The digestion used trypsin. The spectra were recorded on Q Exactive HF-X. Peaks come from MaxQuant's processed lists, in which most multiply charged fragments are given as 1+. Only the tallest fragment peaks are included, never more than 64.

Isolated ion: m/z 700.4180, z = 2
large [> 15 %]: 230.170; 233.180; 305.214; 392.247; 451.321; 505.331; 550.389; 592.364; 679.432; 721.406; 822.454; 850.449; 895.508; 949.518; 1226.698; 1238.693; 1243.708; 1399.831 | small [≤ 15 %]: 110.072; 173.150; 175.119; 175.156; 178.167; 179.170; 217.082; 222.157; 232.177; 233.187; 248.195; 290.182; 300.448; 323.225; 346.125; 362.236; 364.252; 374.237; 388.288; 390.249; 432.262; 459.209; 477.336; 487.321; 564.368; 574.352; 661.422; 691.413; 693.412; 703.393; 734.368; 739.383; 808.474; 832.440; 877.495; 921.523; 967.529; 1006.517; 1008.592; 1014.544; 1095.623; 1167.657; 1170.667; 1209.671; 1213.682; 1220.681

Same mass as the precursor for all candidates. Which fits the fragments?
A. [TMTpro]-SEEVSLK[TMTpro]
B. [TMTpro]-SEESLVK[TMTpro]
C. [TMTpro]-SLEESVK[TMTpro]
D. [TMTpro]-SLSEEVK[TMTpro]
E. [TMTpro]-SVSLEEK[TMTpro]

D fits best. Matched b and y ions by option: 4 for A, 6 for B, 8 for C, 12 for D and 4 for E.

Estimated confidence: 99%
What each peak is: 451.321 (y1), 550.389 (y2), 679.432 (y3), 808.474 (y4), 895.508 (y5), 1008.592 (y6), 392.247 (b1), 505.331 (b2), 592.364 (b3), 721.406 (b4), 850.449 (b5), 949.518 (b6), 661.422 (y3-H2O), 877.495 (y5-H2O), 487.321 (b2-H2O), 574.352 (b3-H2O), 703.393 (b4-H2O), 832.440 (b5-H2O), 364.252 (a1), 477.336 (a2), 564.368 (a3), 693.412 (a4), 822.454 (a5), 921.523 (a6), 691.413 (parent-H2O(2+)), 1399.831 (parent), 217.082 (int. SE), 346.125 (int. SEE), 459.209 (int. LSEE), 305.214 (intact tag)